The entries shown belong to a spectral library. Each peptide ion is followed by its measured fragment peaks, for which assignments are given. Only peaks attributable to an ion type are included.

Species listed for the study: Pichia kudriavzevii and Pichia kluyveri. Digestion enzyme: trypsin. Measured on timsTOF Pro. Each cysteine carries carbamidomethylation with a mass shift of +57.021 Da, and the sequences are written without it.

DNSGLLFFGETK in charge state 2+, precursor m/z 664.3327
230.077 [216] = b2
248.159 [283] = y2
317.112 [379] = b3
356.120 [1120] = b4-H2O
357.105 [1481] = b4-NH3
374.132 [1045] = b4
377.202 [436] = y3
434.226 [1921] = y4
459.221 [926] = a5
469.205 [535] = b5-H2O
470.193 [1310] = b5-NH3
487.216 [1405] = b5
581.297 [4028] = y5
583.280 [497] = b6-NH3
600.298 [897] = b6
655.328 [351] = prec-H2O 2+
655.824 [1120] = prec-NH3 2+
719.375 [263] = a7
728.364 [9999] = y6
747.373 [489] = b7
823.436 [224] = y7-H2O
841.449 [9594] = y7
954.533 [2054] = y8
1011.554 [3342] = y9
1098.587 [2744] = y10
Confidence in the match: 0.99

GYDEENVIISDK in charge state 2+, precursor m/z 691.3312
336.118 [2976] = b3
343.161 [881] = internal-ENV
349.172 [5585] = y3
437.166 [837] = a4
462.257 [8993] = y4
465.162 [1908] = b4
572.281 [977] = y10-H2O 2+
575.340 [9438] = y5
576.193 [1595] = b5-H2O
581.284 [1003] = y10 2+
594.209 [2275] = b5
662.825 [731] = y11 2+
674.410 [4709] = y6
682.326 [1085] = prec-H2O 2+
682.824 [1089] = prec-NH3 2+
708.249 [983] = b6
771.426 [913] = y7-NH3
779.318 [696] = a7
788.455 [7709] = y7
789.314 [881] = b7-H2O
790.296 [3095] = b7-NH3
807.320 [3596] = b7
899.483 [778] = y8-H2O
903.376 [1561] = b8-NH3
917.497 [9999] = y8
920.401 [1911] = b8
1016.464 [695] = b9-NH3
1028.526 [726] = y9-H2O
1033.486 [1673] = b9
1046.537 [6176] = y9
1143.552 [1466] = y10-H2O
1161.567 [7475] = y10
Confidence in the match: 0.99

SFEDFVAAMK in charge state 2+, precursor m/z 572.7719
207.109 [329] = a2
349.193 [401] = y3
420.228 [738] = y4
479.176 [500] = b4
519.304 [1110] = y5
529.254 [495] = y9 2+
608.236 [269] = b5-H2O
666.363 [2010] = y6
781.393 [6518] = y7
892.416 [491] = y8-H2O
893.420 [491] = y8-NH3
910.435 [9999] = y8
1057.501 [423] = y9
Confidence in the match: 0.99

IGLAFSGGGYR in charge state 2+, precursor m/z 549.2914
242.151 [126] = internal-GLA
284.195 [855] = b3
327.239 [503] = a4
355.233 [719] = b4
372.178 [180] = y7 2+
389.218 [682] = internal-GLAF
419.226 [130] = internal-LAFS
452.224 [433] = y4
464.240 [258] = y9 2+
474.306 [721] = a5
483.745 [117] = y10-H2O 2+
492.218 [119] = y5-NH3
502.301 [326] = b5
509.247 [2459] = y5
540.287 [402] = prec-H2O 2+
578.269 [247] = y6-H2O
579.253 [187] = y6-NH3
596.278 [7612] = y6
725.335 [292] = y7-H2O
743.347 [9999] = y7
796.379 [151] = y8-H2O
814.384 [8153] = y8
927.467 [1470] = y9
966.476 [118] = y10-H2O
984.490 [4262] = y10
Confidence in the match: 0.99

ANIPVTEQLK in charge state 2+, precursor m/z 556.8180
271.173 [164] = a3
299.168 [182] = b3
407.738 [804] = y7 2+
464.278 [157] = y8 2+
517.295 [335] = y4
618.346 [1194] = y5
668.359 [571] = internal-PVTEQL
717.411 [1230] = y6
814.467 [9999] = y7
927.548 [614] = y8
Confidence in the match: 0.99